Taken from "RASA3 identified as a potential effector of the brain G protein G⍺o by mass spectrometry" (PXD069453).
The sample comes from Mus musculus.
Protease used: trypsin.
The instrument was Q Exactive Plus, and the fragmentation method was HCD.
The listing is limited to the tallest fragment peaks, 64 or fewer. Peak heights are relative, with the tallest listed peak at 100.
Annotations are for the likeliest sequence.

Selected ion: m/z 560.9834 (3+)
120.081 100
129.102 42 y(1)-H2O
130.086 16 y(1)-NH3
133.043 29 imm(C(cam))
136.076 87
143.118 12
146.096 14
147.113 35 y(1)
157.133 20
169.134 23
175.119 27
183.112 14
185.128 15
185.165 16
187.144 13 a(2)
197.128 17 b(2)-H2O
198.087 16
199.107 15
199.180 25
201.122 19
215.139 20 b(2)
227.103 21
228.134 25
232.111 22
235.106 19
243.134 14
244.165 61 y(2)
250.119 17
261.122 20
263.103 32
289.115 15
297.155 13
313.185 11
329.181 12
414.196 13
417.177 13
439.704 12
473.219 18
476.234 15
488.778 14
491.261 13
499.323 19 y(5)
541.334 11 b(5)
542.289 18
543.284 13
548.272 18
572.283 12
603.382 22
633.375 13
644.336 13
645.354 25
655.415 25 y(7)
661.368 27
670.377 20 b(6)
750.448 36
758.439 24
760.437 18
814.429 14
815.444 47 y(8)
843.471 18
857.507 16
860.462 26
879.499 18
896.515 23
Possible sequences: {"ITVQVEPVC(cam)GVGVVPK": "99%"}
Chemical formula: C75H129N19O22S; Error: +0.2 ppm; Share of listed intensity explained: 25%; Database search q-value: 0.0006; Species: Mus musculus; Precursor neutral mass: 1679.928 Da